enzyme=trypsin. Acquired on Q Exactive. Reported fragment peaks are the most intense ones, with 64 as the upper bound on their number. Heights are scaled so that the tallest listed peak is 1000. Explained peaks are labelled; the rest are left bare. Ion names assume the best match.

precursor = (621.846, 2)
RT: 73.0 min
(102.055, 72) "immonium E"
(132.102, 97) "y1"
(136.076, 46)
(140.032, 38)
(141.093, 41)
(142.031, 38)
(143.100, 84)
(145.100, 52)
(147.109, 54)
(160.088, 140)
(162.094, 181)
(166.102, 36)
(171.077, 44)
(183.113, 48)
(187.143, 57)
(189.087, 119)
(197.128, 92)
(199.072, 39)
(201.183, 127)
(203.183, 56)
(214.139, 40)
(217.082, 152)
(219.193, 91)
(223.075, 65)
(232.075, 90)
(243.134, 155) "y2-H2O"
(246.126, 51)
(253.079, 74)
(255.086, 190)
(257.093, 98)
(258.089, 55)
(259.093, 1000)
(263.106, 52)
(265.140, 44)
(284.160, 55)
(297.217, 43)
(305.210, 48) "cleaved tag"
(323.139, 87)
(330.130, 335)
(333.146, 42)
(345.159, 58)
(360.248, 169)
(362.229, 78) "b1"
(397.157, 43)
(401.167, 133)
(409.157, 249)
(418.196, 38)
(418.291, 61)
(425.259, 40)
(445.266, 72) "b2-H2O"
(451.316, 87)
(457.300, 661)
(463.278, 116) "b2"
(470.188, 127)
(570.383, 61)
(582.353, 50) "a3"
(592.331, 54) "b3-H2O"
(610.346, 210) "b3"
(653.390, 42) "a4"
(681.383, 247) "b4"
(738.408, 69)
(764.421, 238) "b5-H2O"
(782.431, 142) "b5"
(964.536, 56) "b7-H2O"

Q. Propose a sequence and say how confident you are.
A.
#1 (itraq8)-GTFATLSEL (prob. 0.99)